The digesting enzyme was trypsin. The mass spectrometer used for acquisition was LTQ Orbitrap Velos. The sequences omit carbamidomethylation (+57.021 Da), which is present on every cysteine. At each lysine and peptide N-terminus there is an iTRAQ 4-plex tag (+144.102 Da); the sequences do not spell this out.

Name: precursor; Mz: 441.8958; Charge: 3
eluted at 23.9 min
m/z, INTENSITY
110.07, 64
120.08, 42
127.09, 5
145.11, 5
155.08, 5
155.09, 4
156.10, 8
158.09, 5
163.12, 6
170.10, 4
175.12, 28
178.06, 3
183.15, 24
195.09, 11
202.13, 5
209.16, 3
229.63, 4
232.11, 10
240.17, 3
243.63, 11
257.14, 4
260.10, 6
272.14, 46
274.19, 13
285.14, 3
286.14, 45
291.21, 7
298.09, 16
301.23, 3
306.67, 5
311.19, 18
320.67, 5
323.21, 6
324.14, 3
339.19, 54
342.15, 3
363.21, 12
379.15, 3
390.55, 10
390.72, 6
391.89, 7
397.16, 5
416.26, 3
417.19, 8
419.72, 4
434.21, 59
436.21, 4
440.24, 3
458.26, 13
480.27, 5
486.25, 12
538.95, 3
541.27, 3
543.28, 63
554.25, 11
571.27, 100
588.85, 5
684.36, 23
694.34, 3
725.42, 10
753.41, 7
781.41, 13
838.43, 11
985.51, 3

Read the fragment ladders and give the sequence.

Precursor: m/z 441.8958; charge: 3+; neutral mass: 1322.666 Da.

y series (read from the C-terminus; start 19.018, water plus a proton):
y1 175.12: +156.10 = R
y2 274.19: +99.07 = V
y3 434.21: +160.02 = C(+57.02)
y4 571.27: +137.06 = H
y5 684.36: +113.09 = L/I
y6 781.41: +97.05 = P
y7 838.43: +57.02 = G
Remaining mass between the last y ion and MH+: 485.24 = a gap (residues unknown)

Starting from a proton (1.007), the b series reads from the N-terminus:
b1 202.13: +201.12 = G with the terminal +144.10
b2 339.19: +137.06 = H
b3 486.25: +147.06 = F
b4 543.28: +57.03 = G
b6 753.41: +210.13 = a gap consistent with L/I + P

Result: GHFGPIHCVR, 1322.679 Da (calculated). The mass differences alone cannot distinguish L from I.

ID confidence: secure
What each peak is:
mz,ion
110.07,H immonium
120.08,F immonium
127.09,int GP-CO
145.11,intact tag
155.08,int GP
158.09,y1-NH3
170.10,b2²⁺
175.12,y1
202.13,b1
232.11,int CV-CO
243.63,b3²⁺
257.14,int HF-CO
260.10,int CV
272.14,b4²⁺
274.19,y2
285.14,int HF
286.14,y4²⁺
298.09,int HC
311.19,a2
320.67,b5²⁺
339.19,b2
342.15,int HFG
397.16,int HCV
417.19,y3-NH3
419.72,y7²⁺
434.21,y3
458.26,a3
486.25,b3
543.28,b4
554.25,y4-NH3
571.27,y4
684.36,y5
725.42,a6
753.41,b6
781.41,y6
838.43,y7